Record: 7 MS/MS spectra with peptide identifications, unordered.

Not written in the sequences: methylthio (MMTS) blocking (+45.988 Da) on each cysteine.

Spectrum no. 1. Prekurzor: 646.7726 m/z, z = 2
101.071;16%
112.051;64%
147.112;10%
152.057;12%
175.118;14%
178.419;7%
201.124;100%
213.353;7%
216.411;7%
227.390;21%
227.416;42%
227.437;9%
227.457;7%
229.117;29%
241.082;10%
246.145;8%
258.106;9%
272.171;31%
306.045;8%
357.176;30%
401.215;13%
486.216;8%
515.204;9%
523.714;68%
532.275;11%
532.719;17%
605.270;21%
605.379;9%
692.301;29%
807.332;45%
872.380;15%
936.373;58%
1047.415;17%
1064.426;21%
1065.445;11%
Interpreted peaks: 175.118 y1 +R | 272.171 y2 +P | 401.215 y3 +E | 605.270 y5 +GM[Oxidation] | 692.301 y6 +S | 807.332 y7 +D | 936.373 y8 +E | 1064.426 y9 +Q | 532.719 y9 2+ | 229.117 b2 +DI | 357.176 b3 +Q | 486.216 b4 +E | 1047.415 y9-NH3 | 523.714 y9-H2O 2+ | 201.124 a2 | 258.106 internal QE | 101.071 immonium Q
Likeliest peptide: DIQEDSGM[Oxidation]EPR (very strong, 99%)
Error: -3.4 ppm; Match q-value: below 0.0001; Neutral mass: 1291.531 Da; Order taken from the database: D1-I2, G7-M8

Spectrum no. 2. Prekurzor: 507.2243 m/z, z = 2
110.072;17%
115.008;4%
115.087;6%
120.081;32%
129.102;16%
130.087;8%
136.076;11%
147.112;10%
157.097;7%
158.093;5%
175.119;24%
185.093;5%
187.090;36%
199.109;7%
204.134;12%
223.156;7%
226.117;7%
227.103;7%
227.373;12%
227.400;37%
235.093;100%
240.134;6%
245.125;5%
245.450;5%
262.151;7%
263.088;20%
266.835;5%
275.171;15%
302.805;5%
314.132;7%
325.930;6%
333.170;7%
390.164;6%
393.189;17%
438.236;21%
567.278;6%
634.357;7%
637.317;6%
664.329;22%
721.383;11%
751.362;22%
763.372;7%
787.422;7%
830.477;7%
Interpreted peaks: 147.112 y1 +K | 204.134 y2 +G | 275.171 y3 +A | 438.236 y4 +Y | 567.278 y5 +E | 664.329 y6 +P | 751.362 y7 +S | 263.088 b2 +CL | 129.102 y1-H2O | 130.087 y1-NH3 | 235.093 a2 | 157.097 internal SP-CO | 185.093 internal SP | 199.109 internal PE-CO | 227.103 internal PE | 314.132 internal SPE | 390.164 internal PEY | 136.076 immonium Y
Likeliest peptide: CLSPEYAGK (very strong, 99%)
Error: -1.7 ppm; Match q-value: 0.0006; Neutral mass: 1012.434 Da; Order taken from the database: C1-L2

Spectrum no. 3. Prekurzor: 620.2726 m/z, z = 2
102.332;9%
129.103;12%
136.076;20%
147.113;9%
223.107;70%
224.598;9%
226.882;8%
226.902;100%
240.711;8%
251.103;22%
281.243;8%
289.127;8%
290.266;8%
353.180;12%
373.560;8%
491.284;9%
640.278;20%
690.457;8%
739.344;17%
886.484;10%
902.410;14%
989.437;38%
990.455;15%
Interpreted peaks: 147.113 y1 +K | 491.284 y5 | 640.278 y6 +C | 739.344 y7 +V | 902.410 y8 +Y | 989.437 y9 +S | 251.103 b2 +SY | 129.103 y1-H2O | 223.107 a2 | 136.076 immonium Y
Likeliest peptide: SYSYVCGISSK (very strong, 99%)
Error: -0.4 ppm; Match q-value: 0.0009; Neutral mass: 1238.531 Da; Order taken from the database: S1-Y2, G7-S10

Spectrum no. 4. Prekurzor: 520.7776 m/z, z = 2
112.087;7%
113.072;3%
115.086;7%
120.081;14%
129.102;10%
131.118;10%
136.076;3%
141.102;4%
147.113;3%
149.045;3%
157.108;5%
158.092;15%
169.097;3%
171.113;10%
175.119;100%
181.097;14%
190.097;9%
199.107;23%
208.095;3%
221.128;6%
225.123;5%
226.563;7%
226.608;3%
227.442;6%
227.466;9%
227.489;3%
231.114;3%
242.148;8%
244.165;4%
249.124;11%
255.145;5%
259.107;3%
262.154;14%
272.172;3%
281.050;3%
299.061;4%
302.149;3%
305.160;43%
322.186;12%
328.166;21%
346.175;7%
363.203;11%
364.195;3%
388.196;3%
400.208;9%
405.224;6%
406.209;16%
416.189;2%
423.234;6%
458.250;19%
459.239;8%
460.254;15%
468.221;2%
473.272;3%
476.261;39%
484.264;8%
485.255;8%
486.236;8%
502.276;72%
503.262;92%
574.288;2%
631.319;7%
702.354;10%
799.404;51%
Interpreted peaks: 175.119 y1 +R | 272.172 y2 +P | 460.254 y4 +TS | 574.288 y5 +N | 631.319 y6 +G | 702.354 y7 +A | 799.404 y8 +P | 400.208 y8 2+ | 242.148 b2 +IQ | 157.108 y1-H2O | 158.092 y1-NH3 | 255.145 y2-NH3 | 225.123 b2-NH3 | 112.087 immonium R-NH3
Likeliest peptide: IQPAGNTSPR (very strong, 99%)
Error: -0.4 ppm; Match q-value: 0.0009; Neutral mass: 1039.541 Da; Order taken from the database: I1-Q2, T7-S8

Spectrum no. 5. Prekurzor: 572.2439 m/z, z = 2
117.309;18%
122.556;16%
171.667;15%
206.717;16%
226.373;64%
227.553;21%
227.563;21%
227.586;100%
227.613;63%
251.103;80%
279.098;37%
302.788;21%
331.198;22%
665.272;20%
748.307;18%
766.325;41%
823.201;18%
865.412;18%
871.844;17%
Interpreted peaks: 331.198 y3 +PSK | 665.272 y7 | 766.325 y8 +T | 279.098 b2 +DY | 748.307 y8-H2O | 251.103 a2
Likeliest peptide: DYVTGGACPSK (strong, 90%)
Error: -0.3 ppm; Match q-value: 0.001; Neutral mass: 1142.473 Da; Order taken from the database: D1-Y2, G5-C8, P9-K11

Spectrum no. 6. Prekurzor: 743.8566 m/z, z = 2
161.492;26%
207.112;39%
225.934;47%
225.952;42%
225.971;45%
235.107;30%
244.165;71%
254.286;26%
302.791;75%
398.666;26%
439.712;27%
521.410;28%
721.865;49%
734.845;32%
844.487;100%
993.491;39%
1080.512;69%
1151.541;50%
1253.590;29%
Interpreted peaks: 244.165 y2 +PK | 844.487 y8 | 993.491 y9 +C | 1080.512 y10 +S | 1151.541 y11 +A | 235.107 b2 +SF | 207.112 a2 | 734.845 precursor-H2O 2+
Likeliest peptide: SFTASCPVSAFVPK (strong, 90%)
Error: -0.6 ppm; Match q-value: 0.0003; Neutral mass: 1485.699 Da; Order taken from the database: S1-F2, P7-V12, P13-K14

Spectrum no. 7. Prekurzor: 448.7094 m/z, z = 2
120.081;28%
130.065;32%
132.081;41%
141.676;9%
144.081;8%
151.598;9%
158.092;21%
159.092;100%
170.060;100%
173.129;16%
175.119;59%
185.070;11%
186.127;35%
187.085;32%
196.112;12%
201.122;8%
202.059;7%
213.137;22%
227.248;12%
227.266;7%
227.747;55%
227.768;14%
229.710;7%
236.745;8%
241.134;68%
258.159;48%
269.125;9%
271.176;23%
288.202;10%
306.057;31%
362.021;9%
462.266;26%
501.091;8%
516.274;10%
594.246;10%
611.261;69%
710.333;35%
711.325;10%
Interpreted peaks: 175.119 y1 +R | 288.202 y2 +L | 462.266 y4 +SS | 611.261 y5 +C | 710.333 y6 +V | 158.092 y1-NH3 | 271.176 y2-NH3 | 594.246 y5-NH3 | 258.159 a2 | 159.092 immonium W
Likeliest peptide: WVCSSLR (very strong, 99%)
Error: -0.2 ppm; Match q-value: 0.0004; Neutral mass: 895.404 Da; Order taken from the database: none

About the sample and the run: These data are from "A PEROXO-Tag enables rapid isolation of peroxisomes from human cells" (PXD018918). This sample is of Homo sapiens origin. The study introduces a peroxisome-targeted 3XHA epitope tag (PEROXO-Tag) and an anti-HA immunoprecipitation workflow for rapid isolation of peroxisomes from HEK293T cells, characterised by proteomics. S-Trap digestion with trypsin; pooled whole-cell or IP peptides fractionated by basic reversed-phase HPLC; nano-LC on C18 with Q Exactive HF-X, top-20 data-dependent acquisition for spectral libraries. Recorded for this sample: strain: HEK293T; material: whole-cell lysate; extract: none (whole-cell digest); pool: Control-PEROXO and HA-PEROXO cells combined, high pH fractionated. Digestion protease: trypsin. Note that the instrument was Q Exactive HF-X.